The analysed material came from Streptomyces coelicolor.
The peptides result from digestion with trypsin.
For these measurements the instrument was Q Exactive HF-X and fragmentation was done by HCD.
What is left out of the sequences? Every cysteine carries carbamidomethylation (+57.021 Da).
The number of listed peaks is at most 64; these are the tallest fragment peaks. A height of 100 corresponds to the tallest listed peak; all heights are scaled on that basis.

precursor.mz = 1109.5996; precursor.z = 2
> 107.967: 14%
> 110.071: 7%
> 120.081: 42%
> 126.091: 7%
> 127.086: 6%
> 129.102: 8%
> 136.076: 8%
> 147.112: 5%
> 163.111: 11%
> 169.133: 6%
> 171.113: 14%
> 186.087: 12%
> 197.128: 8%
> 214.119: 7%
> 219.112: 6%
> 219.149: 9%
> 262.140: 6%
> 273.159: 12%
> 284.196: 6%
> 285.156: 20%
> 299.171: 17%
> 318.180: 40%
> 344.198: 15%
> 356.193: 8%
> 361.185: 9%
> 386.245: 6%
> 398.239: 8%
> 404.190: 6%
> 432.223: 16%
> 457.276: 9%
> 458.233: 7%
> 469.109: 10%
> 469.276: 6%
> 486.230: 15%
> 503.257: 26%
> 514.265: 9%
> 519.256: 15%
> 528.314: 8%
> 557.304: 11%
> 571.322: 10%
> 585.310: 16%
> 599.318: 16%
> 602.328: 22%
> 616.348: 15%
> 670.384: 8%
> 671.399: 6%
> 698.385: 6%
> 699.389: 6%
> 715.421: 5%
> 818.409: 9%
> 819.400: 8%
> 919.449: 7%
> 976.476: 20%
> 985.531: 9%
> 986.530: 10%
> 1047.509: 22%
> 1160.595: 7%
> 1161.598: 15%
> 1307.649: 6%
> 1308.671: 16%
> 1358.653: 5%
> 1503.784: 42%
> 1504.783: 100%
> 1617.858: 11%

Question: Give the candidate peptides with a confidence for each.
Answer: VAFVNALPVFIAGTK[+42.0106]EWADK
Posterior probability: 99%
Also possible: n/a

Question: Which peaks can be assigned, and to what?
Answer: 1503.78 y_13+, 120.08 imm F, 318.18 b_3+, 1047.51 y_9+, 602.33 b_6+, 976.48 y_8+, 285.16 int. VNA, 299.17 int. NAL, 432.22 int. AFVN, 585.31 b_6-NH3+, 519.26 y_4+, 344.20 int. PVF, 171.11 b_2+, 818.41 y_6+, 514.27 b_5-NH3+, 361.19 int. FVN, 129.10 y_1-H2O+, 398.24 int. VNAL, 528.31 int. PVFIA, 1160.60 y_10+, 919.45 y_7+, 126.09 imm K(ac)-NH3, 262.14 y_2+, 1307.65 y_11+, 698.39 b_7-NH3+, 147.11 y_1+, 715.42 b_7+